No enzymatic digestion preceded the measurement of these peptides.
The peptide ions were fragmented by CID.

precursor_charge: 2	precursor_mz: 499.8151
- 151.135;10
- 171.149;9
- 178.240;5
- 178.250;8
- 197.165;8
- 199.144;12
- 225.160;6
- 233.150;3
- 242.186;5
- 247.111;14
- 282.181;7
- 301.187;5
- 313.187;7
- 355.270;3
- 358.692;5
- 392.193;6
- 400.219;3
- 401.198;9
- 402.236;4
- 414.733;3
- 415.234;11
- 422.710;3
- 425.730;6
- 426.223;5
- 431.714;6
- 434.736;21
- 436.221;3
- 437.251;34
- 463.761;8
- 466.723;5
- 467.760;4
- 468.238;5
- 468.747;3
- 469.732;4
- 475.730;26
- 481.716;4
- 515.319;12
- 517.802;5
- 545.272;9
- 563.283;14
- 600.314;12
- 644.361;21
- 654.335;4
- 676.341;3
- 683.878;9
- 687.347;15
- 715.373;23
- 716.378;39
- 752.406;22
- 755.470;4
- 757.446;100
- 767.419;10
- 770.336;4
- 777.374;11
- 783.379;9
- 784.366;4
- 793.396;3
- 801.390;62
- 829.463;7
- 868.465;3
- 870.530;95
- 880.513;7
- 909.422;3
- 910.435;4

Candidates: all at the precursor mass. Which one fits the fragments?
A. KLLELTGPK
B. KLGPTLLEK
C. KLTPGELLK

Candidate A. b and y ion matches: 9 for A, 3 for B and 3 for C.

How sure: 99%
Annotation: y3 301.187; y4 402.236; y5 515.319; y6 644.361; y7 757.446; y8 870.530; b2 242.186; b3 355.270; b7 755.470; b2-17 225.160